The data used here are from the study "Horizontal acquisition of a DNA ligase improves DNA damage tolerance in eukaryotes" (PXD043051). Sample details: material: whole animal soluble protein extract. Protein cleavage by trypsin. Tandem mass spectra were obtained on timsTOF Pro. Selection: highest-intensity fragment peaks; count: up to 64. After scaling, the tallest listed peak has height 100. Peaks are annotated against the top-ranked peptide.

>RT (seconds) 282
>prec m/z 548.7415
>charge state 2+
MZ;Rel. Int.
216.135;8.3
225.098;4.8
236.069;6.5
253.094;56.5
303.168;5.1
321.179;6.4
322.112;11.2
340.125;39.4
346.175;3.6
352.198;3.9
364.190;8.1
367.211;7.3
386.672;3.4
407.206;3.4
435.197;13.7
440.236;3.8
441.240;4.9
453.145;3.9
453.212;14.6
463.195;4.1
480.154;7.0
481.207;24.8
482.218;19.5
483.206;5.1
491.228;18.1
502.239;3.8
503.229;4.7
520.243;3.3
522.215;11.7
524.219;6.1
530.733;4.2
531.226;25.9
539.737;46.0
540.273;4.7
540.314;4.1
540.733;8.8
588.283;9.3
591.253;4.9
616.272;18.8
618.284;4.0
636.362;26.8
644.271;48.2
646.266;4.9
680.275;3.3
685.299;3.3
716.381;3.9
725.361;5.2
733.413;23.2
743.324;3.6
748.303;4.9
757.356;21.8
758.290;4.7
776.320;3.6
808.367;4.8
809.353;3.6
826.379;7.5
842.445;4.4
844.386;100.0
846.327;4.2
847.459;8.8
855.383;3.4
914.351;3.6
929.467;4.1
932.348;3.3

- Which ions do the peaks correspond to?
  844.386: y7, 253.094: b2, 644.271: y5, 539.737: precursor-H2O 2+, 340.125: b3, 481.207: y4, 757.356: y6, 482.218: y8-H2O 2+, 616.272: b5, 491.228: y8 2+, 453.212: b4, 435.197: b4-H2O, 322.112: b3-H2O, 216.135: y2-H2O, 826.379: y7-H2O, 321.179: y3, 524.219: int SIYC[+57.0215], 303.168: y3-H2O, 225.098: a2, 758.290: b6-H2O, 463.195: y4-H2O, 932.348: b8-H2O

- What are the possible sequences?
  DHSIYC[+57.0215]SSK [0.99]